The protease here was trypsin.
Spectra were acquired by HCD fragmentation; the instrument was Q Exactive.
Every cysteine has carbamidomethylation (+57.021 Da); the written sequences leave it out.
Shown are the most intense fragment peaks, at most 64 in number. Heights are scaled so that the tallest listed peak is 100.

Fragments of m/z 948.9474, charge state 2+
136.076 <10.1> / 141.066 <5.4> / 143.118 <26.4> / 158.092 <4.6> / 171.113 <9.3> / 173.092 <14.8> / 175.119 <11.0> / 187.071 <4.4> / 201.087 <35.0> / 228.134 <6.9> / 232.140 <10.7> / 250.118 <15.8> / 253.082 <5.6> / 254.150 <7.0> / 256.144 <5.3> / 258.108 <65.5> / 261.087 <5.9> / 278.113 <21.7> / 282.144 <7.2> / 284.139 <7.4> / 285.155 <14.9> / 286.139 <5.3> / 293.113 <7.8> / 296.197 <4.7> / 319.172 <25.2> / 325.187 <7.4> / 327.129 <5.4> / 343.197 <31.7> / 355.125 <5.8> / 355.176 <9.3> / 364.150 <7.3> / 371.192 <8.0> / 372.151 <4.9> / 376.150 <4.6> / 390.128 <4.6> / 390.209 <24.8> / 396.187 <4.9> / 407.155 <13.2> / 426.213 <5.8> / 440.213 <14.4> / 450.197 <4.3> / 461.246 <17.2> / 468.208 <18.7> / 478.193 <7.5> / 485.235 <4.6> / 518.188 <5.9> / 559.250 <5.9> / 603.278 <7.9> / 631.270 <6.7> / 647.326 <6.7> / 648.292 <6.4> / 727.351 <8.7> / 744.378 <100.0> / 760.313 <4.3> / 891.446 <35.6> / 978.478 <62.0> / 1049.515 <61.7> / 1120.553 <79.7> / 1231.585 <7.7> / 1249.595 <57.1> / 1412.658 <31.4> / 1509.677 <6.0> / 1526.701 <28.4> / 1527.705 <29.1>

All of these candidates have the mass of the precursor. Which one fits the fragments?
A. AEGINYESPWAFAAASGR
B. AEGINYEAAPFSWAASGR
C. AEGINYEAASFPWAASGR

Best fit: C
Match counts for b and y ions: 14 for A, 17 for B and 19 for C.

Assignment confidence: 0.99
Peaks accounted for: Y immonium at 136.076 | int GI-CO at 143.118 | y1-NH3 at 158.092 | int GI at 171.113 | a2 at 173.092 | y1 at 175.119 | int EG at 187.071 | b2 at 201.087 | int IN at 228.134 | y2 at 232.140 | int NY-CO at 250.118 | int PW-CO at 256.144 | b3 at 258.108 | int NY at 278.113 | int PW at 284.139 | int GIN at 285.155 | int YE at 293.113 | y3 at 319.172 | a4 at 343.197 | int PWA at 355.176 | int YEA at 364.150 | b4 at 371.192 | y4 at 390.209 | int NYE at 407.155 | int PWAA at 426.213 | y5 at 461.246 | b5-NH3 at 468.208 | int NYEA at 478.193 | b5 at 485.235 | b6-NH3 at 631.270 | y6 at 647.326 | b6 at 648.292 | y7-NH3 at 727.351 | y7 at 744.378 | b7-NH3 at 760.313 | y8 at 891.446 | y9 at 978.478 | y10 at 1049.515 | y11 at 1120.553 | y12-H2O at 1231.585 | y12 at 1249.595 | y13 at 1412.658 | y14-NH3 at 1509.677 | y14 at 1526.701 | y14 isotope at 1527.705